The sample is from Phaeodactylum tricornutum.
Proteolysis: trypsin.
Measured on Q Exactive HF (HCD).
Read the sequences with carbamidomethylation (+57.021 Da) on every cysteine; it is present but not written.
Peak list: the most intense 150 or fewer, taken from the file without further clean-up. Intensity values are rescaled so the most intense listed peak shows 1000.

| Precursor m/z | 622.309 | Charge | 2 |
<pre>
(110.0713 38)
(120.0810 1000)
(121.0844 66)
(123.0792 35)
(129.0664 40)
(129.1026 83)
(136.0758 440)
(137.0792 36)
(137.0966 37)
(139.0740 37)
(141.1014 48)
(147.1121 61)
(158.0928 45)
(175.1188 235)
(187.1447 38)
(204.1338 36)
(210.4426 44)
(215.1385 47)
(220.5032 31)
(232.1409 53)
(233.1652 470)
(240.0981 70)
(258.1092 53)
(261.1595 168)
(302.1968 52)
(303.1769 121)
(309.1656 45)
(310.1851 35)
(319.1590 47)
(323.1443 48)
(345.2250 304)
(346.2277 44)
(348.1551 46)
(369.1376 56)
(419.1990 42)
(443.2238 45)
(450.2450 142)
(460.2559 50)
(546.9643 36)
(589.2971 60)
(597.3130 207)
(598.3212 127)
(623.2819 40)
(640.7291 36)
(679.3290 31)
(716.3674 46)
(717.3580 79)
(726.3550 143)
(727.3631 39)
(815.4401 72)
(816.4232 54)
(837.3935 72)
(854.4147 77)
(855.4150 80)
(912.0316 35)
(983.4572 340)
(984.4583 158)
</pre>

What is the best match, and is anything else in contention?
1. FLEQEFFAGR - almost certain

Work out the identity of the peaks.
175.1188 -> y1, 232.1409 -> y2, 303.1769 -> y3, 450.2450 -> y4, 597.3130 -> y5, 726.3550 -> y6, 854.4147 -> y7, 983.4572 -> y8, 261.1595 -> b2, 158.0928 -> y1-NH3, 837.3935 -> y7-NH3, 419.1990 -> y7-NH3(2+), 233.1652 -> a2, 129.0664 -> int AG, 240.0981 -> int EQ-H2O, 258.1092 -> int EQ, 120.0810 -> imm. F, 121.0844 -> imm. F isotope, 598.3212 -> y5 isotope, 727.3631 -> y6 isotope, 855.4150 -> y7 isotope, 984.4583 -> y8 isotope

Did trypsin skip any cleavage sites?
It has none.

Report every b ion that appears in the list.
b2.

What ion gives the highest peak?
m/z 120.0810 represents imm. F, namely the immonium ion of phenylalanine.